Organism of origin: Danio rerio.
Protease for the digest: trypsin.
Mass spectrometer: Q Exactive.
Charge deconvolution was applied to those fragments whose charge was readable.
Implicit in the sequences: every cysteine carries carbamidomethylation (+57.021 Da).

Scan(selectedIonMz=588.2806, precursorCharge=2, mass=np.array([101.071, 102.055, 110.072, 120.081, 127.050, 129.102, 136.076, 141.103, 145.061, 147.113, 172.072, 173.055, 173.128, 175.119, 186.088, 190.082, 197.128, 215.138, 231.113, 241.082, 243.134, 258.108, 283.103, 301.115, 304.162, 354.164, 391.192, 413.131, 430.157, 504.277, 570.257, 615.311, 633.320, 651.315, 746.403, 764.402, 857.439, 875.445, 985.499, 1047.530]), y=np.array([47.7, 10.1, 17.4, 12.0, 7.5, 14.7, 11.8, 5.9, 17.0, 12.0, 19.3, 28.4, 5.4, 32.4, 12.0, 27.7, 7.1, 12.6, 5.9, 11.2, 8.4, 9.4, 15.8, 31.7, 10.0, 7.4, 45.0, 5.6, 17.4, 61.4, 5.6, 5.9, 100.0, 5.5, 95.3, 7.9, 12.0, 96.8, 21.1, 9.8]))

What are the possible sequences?
1) DGQELELSER (prob. 99%)

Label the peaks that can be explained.
633.32: y5; 875.45: y7; 746.40: y6; 504.28: y4; 101.07: imm Q; 391.19: y3; 175.12: y1; 301.12: b3; 173.06: b2; 985.50: y8-H2O; 430.16: b4; 145.06: a2; 283.10: b3-H2O; 215.14: internal-EL-CO; 186.09: internal-GQ; 857.44: y7-H2O; 102.06: imm E; 304.16: y2; 258.11: internal-QE; 243.13: internal-EL; 615.31: y5-H2O; 413.13: b4-NH3